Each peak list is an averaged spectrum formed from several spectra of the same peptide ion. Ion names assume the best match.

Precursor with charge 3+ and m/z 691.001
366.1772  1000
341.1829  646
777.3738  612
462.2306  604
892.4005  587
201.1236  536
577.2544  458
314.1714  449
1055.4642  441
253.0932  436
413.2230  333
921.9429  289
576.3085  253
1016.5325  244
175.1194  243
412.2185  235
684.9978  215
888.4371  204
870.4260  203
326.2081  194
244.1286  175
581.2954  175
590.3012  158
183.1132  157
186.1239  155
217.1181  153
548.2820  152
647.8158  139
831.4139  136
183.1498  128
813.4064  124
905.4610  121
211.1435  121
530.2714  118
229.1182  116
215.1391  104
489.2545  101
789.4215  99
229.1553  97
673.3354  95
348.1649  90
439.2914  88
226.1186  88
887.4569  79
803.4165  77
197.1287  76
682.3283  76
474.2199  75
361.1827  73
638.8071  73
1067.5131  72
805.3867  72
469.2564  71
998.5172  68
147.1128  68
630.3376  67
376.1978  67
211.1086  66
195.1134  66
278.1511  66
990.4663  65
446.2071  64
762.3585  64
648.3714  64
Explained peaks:
175.1194 y1
361.1827 y3
462.2306 y4
577.2544 y5
777.3738 y7
892.4005 y8
1055.4642 y9
762.3585 y13²⁺
921.9429 y15²⁺
229.1182 b2
548.2820 b4
831.4139 b6
888.4371 b7
1016.5325 b8
590.3012 b9²⁺
647.8158 b10²⁺
805.3867 b13²⁺
211.1086 b2-H2O
530.2714 b4-H2O
813.4064 b6-H2O
870.4260 b7-H2O
998.5172 b8-H2O
581.2954 b9-H2O²⁺
638.8071 b10-H2O²⁺
682.3283 b11-H2O²⁺
201.1236 a2
803.4165 a6
684.9978 precursor-H2O³⁺
186.1239 internal GK
469.2564 internal PWGK
Rank 1: EVYRPWGKYDSIDTGER, near certain, 99%
Mods: none; Calculated mass: 2069.9807 Da; Share of listed intensity explained: 52%; Cleavages seen: 11 of 16

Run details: The sample was obtained from Escherichia coli. Fragmentation mode: HCD.